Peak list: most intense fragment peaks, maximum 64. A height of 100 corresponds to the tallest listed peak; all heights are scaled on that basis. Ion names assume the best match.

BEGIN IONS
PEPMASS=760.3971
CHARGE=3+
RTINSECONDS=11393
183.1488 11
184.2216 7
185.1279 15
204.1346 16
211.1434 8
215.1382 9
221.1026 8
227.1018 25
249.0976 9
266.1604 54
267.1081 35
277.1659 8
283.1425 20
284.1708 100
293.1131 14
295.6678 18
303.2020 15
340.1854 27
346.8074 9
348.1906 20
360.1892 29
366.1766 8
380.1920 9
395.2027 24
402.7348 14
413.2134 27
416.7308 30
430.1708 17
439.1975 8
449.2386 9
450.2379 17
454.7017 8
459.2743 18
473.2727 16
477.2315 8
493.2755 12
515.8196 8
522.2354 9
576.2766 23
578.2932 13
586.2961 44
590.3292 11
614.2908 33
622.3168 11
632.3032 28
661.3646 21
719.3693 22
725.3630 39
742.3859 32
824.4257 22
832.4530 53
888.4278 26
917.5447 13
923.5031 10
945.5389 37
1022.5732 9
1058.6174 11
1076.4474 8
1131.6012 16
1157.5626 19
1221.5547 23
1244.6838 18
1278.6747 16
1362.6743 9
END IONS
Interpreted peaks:
ion	m/z
y_2+ +GK	204.1346
y_3+ +V	303.2020
y_4+ +M[Oxidation]	450.2379
y_5+ +Q	578.2932
y_6+ +F	725.3630
y_7+ +Y	888.4278
y_10+ +GEF	1221.5547
b_2+ +LP	211.1434
b_3+ +E	340.1854
b_7+	832.4530
b_7++	416.7308
b_8+ +L	945.5389
b_8++	473.2727
b_9+ +I	1058.6174
b_11+ +GE	1244.6838
y_6-CH4SO+	661.3646
y_7-CH4SO+	824.4257
y_10-CH4SO+	1157.5626
a_2+	183.1488
a_8+	917.5447
internal IHE	380.1920
internal YFQ	439.1975
internal ELIH	493.2755
internal FQM[Oxidation]V	522.2354
internal PELIH	590.3292
internal PELIHE	719.3693
ID: LPELIHELIGEFYFQM[Oxidation]VGK - near certain
Mods: oxidation on M16; Mass error: -0.6 ppm; Cleavages seen: 12 of 18; Protein match: Maltokinase (treS, Q8KAR7); Organism: Chlorobaculum tepidum; Order not fixed by the main ion series: L1-P2, L4-E7, G10-E11, G18-K19

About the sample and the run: The sample material stems from Chlorobaculum tepidum TLS. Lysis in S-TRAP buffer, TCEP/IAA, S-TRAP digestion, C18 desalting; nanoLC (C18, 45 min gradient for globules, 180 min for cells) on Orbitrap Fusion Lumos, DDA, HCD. Sample conditions: material: whole cell lysate; time: 20 hours post incubation. Protein digestion was performed with trypsin. Fragmentation was done with HCD.